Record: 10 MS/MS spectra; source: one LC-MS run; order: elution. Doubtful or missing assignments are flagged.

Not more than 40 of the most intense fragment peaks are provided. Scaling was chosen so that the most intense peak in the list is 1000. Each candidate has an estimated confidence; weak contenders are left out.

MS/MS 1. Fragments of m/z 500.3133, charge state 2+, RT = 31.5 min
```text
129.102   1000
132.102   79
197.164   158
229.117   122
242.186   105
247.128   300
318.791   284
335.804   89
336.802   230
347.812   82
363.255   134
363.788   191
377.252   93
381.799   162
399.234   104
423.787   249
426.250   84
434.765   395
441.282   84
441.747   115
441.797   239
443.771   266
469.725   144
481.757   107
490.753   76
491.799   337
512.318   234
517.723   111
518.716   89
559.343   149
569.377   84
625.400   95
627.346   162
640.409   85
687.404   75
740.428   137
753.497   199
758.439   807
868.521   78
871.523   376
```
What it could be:
1. KIAQKALDL	0.99
Modified residues: none | Observed mass: 998.612 Da
Assigned peaks: y1 132.102, y2-H2O 229.117, b2 242.186, y2 247.128, b7 2+ 377.252, internal AQKA 399.234, b8-NH3 2+ 426.250, b8 2+ 434.765, b4 441.282, prec-NH3 2+ 491.799, y5 559.343, b5 569.377, b6 640.409, y6 687.404, y7-H2O 740.428, b7 753.497, y7 758.439, b8 868.521, y8 871.523

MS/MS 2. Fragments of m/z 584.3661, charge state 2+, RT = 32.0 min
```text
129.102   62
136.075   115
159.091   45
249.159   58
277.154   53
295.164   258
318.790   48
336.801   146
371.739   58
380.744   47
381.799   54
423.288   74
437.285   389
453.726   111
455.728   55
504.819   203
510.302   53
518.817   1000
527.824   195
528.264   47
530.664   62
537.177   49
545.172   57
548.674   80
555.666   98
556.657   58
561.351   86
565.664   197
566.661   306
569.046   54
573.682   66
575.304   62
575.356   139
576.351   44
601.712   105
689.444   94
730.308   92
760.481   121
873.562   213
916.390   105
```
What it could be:
1. RLYKKALYL	0.99
Modified residues: none | Observed mass: 1166.718 Da
Assigned peaks: immonium Y 136.075, y2-H2O 277.154, y2 295.164, b6-H2O 2+ 371.739, b6 2+ 380.744, b7 2+ 437.285, b8-NH3 2+ 510.302, b8 2+ 518.817, b4 561.351, prec-H2O 2+ 575.356, b5 689.444, b6 760.481, b7 873.562

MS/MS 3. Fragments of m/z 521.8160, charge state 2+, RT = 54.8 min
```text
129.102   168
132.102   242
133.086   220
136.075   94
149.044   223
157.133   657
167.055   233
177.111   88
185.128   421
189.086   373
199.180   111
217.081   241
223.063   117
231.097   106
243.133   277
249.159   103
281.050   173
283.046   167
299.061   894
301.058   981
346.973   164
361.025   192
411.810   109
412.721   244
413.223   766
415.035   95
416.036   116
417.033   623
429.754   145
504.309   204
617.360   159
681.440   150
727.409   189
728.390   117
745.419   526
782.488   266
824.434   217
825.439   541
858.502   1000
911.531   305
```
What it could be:
1. ALLQRVTEL	0.99
Modified residues: none | Observed mass: 1041.617 Da
Assigned peaks: y1 132.102, a2 157.133, b2 185.128, y2-H2O 243.133, y7 2+ 429.754, y5 617.360, b6 681.440, y6-H2O 727.409, y6-NH3 728.390, y6 745.419, b7 782.488, y7 858.502, b8 911.531

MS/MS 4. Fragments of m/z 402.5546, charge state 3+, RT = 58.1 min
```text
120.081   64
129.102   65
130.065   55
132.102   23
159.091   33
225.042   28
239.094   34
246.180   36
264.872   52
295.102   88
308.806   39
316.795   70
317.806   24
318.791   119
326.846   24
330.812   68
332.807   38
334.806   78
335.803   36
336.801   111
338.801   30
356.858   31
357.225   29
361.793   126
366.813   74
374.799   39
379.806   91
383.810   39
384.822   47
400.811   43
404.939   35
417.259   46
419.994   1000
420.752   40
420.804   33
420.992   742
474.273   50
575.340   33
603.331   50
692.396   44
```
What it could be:
1. RLFWEPMKV	0.90
Modified residues: none | Observed mass: 1204.642 Da
Assigned peaks: immonium F 120.081, immonium W 159.091, y2 246.180, b3 417.259, y4 474.273, b4 603.331

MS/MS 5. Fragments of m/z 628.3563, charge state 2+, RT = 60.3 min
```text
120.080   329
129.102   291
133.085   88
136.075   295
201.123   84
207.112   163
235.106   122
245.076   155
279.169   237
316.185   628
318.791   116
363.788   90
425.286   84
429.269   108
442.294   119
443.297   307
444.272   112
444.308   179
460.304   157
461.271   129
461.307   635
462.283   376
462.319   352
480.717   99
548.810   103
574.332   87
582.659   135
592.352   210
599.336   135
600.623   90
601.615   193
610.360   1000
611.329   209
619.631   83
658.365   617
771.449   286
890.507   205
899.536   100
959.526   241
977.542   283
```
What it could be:
1. KRLDLTYSFL	0.60
Observed mass: 1254.698 Da
Assigned peaks: immonium F 120.080, immonium Y 136.075, y2 279.169, b7 890.507, b8-H2O 959.526, b8 977.542

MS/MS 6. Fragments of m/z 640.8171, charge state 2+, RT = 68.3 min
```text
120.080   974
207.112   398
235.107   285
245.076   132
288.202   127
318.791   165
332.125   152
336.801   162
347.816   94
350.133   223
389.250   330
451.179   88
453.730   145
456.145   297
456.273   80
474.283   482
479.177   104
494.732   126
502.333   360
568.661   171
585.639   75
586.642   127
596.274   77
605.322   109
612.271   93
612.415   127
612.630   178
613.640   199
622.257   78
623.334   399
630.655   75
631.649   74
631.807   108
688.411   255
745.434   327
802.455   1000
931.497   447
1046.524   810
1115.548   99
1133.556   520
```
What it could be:
1. FSDEGGWLTRL	0.99
Modified residues: none | Observed mass: 1279.620 Da
Assigned peaks: immonium F 120.080, a2 207.112, b2 235.107, internal DE 245.076, y2 288.202, b3-H2O 332.125, b3 350.133, y3 389.250, a4 451.179, b4 479.177, y4 502.333, prec-H2O 2+ 631.807, y5 688.411, y6 745.434, y7 802.455, y8 931.497, y9 1046.524, y10-H2O 1115.548, y10 1133.556

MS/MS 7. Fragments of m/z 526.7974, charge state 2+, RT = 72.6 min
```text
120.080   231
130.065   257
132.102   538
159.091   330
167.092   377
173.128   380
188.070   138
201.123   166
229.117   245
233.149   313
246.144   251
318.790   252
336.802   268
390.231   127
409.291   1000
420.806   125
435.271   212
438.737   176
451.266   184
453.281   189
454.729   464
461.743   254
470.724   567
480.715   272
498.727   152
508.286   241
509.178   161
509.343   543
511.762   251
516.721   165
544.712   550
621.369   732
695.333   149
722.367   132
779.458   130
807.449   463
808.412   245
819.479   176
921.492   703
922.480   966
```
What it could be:
1. SLIHGLWNL	0.99
Modified residues: none | Observed mass: 1051.580 Da
Assigned peaks: y1 132.102, immonium W 159.091, a2 173.128, b2 201.123, y2-NH3 229.117, y2 246.144, b4 451.266, b5 508.286, b6 621.369, a7 779.458, b7 807.449, b8 921.492

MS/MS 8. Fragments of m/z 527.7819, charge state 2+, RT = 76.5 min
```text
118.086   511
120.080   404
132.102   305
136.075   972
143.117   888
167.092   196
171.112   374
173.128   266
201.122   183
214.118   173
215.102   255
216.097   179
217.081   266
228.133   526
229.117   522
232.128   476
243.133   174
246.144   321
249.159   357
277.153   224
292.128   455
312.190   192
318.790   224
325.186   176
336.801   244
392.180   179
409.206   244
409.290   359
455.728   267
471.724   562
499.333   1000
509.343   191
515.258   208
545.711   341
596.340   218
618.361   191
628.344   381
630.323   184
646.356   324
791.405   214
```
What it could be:
1. GLGSAFLYQV	0.99
Modified residues: none | Observed mass: 1053.549 Da
Assigned peaks: y1 118.086, immonium F 120.080, immonium Y 136.075, a2 143.117, b2 171.112, internal GSA 216.097, b3 228.133, y2-NH3 229.117, y2 246.144, internal LY-CO 249.159, internal LY 277.153, internal YQ 292.128, y3-NH3 392.180, y3 409.206, b6-H2O 515.258, a7 618.361, b7-H2O 628.344, b7 646.356, b8-H2O 791.405

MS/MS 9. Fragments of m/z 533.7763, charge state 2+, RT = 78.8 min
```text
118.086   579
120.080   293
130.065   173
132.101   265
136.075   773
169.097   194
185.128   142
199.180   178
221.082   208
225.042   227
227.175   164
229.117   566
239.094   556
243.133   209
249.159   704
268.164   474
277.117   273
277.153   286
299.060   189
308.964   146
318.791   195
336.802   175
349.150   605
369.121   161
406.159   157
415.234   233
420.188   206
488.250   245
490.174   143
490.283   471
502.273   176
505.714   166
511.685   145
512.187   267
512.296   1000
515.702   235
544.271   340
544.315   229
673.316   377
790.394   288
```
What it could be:
1. YLPAVFEEV	0.90
Modified residues: none | Observed mass: 1065.538 Da
Assigned peaks: y1 118.086, immonium F 120.080, immonium Y 136.075, y2-H2O 229.117, a2 249.159, internal PAV 268.164, b2 277.153, internal FEE 406.159, internal PAVF 415.234, b5 544.315, internal PAVFEE 673.316, y7 790.394

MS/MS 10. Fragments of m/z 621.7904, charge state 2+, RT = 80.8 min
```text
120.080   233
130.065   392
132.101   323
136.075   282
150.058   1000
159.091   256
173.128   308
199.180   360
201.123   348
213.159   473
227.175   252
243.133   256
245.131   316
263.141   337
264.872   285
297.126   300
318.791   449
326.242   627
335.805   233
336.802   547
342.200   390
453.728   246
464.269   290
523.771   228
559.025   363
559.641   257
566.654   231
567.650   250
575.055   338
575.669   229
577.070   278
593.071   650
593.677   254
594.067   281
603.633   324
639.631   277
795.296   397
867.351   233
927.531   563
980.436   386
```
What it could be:
1. LLDMSYEQLM	0.90
Modified residues: none | Observed mass: 1241.566 Da
Assigned peaks: immonium Y 136.075, y1 150.058, a2 199.180, b2 227.175, y2-H2O 245.131, y2 263.141, b3 342.200, b8 980.436

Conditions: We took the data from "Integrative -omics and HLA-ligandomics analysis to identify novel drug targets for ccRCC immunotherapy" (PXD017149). The sample analysed here came from Homo sapiens. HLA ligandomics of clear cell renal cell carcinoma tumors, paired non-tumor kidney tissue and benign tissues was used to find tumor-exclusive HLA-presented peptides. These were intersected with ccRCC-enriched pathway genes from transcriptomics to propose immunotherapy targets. The peptides were not produced by a protease digestion step. Peptides were fragmented with HCD and the spectra were recorded on LTQ Orbitrap.